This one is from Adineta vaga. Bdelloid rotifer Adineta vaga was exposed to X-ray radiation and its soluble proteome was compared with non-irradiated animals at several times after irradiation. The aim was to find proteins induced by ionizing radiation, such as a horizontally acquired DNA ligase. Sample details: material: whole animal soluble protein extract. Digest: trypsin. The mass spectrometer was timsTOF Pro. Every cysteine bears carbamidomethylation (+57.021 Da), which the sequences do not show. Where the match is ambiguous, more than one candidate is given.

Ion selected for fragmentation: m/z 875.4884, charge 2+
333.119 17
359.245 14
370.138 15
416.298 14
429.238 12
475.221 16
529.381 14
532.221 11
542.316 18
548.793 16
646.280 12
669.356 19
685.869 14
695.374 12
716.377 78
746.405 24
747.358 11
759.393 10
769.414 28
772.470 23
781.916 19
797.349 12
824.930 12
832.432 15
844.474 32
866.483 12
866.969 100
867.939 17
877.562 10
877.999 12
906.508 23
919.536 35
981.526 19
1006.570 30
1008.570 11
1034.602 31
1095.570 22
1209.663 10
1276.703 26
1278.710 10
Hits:
* IVSIELNHKPMEIAR - 99%
Chemical formula: C77H132N22O22S | Calculated mass: 1748.9607 Da | Precursor mass error: +0.9 ppm | Bonds covered: 8 of 14 | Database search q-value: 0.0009 | Protein match: Eukaryotic translation initiation factor 5B (EDS130_LOCUS10586, A0A814AQ24) | Precursor neutral mass: 1748.962 Da | Order not fixed by the main ion series: I1-V2, S3-I4, P10-E12, I13-R15
Peak annotations: 866.969: precursor-NH3^2, 716.377: y6, 844.474: y7, 1034.602: b9, 769.414: y13^2, 906.508: b8, 1095.570: y9, 981.526: y8, 669.356: y11^2, 542.316: b5, 359.245: y3, 429.238: internal VSIE, 866.483: precursor-H2O^2